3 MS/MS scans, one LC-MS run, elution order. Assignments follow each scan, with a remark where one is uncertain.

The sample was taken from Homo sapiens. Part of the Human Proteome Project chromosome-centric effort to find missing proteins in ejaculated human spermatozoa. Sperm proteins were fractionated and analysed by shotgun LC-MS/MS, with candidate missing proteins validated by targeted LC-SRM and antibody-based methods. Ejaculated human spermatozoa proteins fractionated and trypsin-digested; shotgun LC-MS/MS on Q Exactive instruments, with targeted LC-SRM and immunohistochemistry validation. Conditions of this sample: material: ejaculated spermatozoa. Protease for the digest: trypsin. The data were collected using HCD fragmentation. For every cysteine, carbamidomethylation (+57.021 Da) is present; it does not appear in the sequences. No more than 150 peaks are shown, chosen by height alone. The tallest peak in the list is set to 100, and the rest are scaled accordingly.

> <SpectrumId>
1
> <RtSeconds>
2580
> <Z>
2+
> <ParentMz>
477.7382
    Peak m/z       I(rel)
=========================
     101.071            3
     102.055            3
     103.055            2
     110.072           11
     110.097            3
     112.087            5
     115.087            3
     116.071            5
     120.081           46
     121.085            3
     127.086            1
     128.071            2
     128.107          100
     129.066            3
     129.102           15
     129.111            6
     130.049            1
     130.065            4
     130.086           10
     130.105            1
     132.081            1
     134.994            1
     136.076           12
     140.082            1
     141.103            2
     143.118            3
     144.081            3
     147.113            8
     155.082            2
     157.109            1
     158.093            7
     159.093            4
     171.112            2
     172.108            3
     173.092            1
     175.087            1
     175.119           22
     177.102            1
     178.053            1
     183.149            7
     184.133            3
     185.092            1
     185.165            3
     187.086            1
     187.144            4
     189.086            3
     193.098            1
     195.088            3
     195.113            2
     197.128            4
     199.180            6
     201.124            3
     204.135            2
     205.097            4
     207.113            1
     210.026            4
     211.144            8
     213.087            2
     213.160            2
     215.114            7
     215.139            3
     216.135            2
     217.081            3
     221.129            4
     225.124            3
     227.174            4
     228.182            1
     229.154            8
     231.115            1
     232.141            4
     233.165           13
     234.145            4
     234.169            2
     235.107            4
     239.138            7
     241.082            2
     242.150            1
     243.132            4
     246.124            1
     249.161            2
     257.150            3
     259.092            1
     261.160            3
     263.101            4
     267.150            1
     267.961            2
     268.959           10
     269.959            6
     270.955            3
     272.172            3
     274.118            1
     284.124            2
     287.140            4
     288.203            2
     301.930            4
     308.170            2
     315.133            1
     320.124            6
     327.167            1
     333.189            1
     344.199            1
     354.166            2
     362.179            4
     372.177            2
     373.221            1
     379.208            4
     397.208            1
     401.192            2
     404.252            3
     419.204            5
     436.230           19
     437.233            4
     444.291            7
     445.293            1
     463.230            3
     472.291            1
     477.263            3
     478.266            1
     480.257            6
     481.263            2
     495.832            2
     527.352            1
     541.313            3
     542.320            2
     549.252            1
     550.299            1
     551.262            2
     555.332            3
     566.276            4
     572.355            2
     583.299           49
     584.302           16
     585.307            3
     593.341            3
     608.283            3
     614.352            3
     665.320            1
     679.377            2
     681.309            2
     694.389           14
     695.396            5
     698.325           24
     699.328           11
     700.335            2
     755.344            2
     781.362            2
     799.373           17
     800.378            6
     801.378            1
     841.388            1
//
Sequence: [Acetyl]-LTDFGFGR (high, 99%)
Fragment ions: 112.09 Imm-R-NH3; 120.08 Imm-F; 121.09 Imm-F isotope; 128.11 a1; 129.11 a1 isotope; 157.11 y1-H2O; 158.09 y1-NH3; 175.12 y1; 177.10 internal FG-CO; 189.09 internal TD-CO; 205.10 internal FG; 215.11 y2-NH3; 217.08 internal TD; 229.15 a2; 232.14 y2; 235.11 internal DF-CO; 239.14 b2-H2O; 257.15 b2; 263.10 internal DF; 320.12 internal DFG; 354.17 b3-H2O; 362.18 y3-NH3; 372.18 b3; 379.21 y3; 419.20 y4-NH3; 436.23 y4; 437.23 y4 isotope; 566.28 y5-NH3; 583.30 y5; 584.30 y5 isotope; 585.31 y5 2nd isotope; 698.33 y6; 699.33 y6 isotope; 700.34 y6 2nd isotope; 781.36 y7-H2O; 799.37 y7; 800.38 y7 isotope; 801.38 y7 2nd isotope

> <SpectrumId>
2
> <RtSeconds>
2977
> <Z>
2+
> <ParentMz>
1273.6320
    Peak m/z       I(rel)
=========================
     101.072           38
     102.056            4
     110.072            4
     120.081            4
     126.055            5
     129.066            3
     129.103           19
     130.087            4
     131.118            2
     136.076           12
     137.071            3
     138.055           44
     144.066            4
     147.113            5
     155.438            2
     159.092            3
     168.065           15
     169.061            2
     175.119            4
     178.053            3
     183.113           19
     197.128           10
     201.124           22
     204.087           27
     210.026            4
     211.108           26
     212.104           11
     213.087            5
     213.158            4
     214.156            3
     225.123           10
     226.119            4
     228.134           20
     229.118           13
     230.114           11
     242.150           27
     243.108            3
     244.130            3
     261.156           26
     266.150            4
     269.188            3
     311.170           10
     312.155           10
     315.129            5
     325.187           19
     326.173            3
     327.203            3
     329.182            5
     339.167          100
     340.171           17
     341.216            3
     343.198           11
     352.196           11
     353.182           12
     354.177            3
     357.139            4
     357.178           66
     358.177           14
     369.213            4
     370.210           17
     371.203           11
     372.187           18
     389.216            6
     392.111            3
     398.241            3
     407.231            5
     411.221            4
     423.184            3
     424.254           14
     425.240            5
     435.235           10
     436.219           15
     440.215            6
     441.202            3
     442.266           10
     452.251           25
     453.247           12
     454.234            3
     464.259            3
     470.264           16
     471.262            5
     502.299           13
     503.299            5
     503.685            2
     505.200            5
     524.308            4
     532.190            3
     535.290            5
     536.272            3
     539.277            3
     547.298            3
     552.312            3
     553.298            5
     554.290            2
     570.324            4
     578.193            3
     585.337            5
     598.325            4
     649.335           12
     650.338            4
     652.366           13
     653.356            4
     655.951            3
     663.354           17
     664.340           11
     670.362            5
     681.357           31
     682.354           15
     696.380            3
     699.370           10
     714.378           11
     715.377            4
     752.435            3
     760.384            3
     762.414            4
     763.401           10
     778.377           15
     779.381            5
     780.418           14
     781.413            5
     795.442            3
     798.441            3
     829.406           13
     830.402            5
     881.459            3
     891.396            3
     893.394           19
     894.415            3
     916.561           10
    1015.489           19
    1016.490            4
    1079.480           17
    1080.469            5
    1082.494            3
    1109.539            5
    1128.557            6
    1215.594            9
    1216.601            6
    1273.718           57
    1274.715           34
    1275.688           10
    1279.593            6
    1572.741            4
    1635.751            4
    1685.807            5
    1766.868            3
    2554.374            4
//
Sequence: EVQLQTVINNQSLWDEM[Oxidation]LQNK (high, 99%)
Fragment ions: 101.07 Imm-Q; 102.06 a1; 129.10 y1-H2O; 130.09 y1-NH3; 147.11 y1; 159.09 Imm-W; 201.12 a2; 211.11 b2-H2O; 212.10 internal QT-H2O; 213.16 internal VI; 214.16 internal QL-CO; 228.13 internal VQ; 229.12 b2; 230.11 internal QT; 242.15 internal QL; 243.11 internal NQ; 244.13 y2-NH3; 261.16 y2; 325.19 internal LQT-H2O; 327.20 internal VIN; 329.18 a3; 339.17 b3-H2O; 340.17 b3-H2O isotope; 341.22 internal VQL; 343.20 internal LQT; 357.18 b3; 370.21 internal QLQ; 371.20 y3-H2O; 372.19 y3-NH3; 389.22 y3; 392.11 internal DEM[Oxidation]; 442.27 a4; 452.25 b4-H2O; 470.26 b4; 502.30 y4; 503.30 y4 isotope; 505.20 internal DEM[Oxidation]L; 570.32 a5; 578.19 internal WDEM[Oxidation]; 585.34 y5-CH4SO; 598.33 b5; 649.34 y5; 650.34 y5 isotope; 681.36 b6-H2O; 699.37 b6; 714.38 y6-CH4SO; 715.38 y6-CH4SO isotope; 778.38 y6; 779.38 y6 isotope; 780.42 b7-H2O; 798.44 b7; 829.41 y7-CH4SO; 830.40 y7-CH4SO isotope; 893.39 y7; 1015.49 y8-CH4SO; 1016.49 y8-CH4SO isotope; 1079.48 y8; 1215.59 y10-CH4SO; 1216.60 y10-CH4SO isotope; 1279.59 y10; 1635.75 y13

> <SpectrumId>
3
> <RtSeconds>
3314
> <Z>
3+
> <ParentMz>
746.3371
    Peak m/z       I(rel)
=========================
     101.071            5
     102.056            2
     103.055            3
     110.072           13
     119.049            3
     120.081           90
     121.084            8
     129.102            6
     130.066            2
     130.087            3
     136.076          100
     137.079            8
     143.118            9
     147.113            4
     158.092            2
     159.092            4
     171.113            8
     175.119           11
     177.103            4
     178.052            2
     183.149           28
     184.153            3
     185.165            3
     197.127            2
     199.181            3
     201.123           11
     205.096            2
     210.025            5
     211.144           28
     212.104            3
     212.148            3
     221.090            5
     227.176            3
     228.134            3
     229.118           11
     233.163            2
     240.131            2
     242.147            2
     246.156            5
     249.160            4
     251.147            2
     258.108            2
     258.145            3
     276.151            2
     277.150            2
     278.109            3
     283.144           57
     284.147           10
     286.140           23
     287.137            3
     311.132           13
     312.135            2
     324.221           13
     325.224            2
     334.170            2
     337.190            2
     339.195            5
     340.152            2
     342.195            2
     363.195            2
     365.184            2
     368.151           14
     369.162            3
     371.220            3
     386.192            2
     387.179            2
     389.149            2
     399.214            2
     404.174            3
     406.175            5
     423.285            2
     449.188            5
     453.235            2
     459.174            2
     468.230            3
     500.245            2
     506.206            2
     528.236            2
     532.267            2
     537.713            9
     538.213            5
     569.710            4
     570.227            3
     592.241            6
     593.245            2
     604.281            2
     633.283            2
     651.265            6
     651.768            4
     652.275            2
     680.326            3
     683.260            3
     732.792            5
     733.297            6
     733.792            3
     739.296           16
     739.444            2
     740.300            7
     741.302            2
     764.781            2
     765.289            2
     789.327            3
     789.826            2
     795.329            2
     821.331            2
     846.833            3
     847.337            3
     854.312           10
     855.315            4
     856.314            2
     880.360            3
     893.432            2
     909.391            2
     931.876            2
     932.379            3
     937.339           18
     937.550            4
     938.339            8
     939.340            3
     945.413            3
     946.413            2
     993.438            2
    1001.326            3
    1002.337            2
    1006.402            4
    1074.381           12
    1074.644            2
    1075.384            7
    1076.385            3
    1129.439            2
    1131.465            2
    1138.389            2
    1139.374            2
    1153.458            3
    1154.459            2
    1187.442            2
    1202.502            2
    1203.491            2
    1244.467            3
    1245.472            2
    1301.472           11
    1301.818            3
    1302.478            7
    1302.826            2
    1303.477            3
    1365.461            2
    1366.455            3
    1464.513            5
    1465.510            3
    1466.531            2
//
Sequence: FYGLDLYGGLHM[Oxidation]DFWCAR (low, 60%)
Fragment ions: 110.07 Imm-H; 120.08 Imm-F; 121.08 Imm-F isotope; 136.08 Imm-Y; 137.08 Imm-Y isotope; 158.09 y1-NH3; 159.09 Imm-W; 175.12 y1; 228.13 internal GGL; 246.16 y2; 283.14 a2; 284.15 a2 isotope; 286.14 internal GLD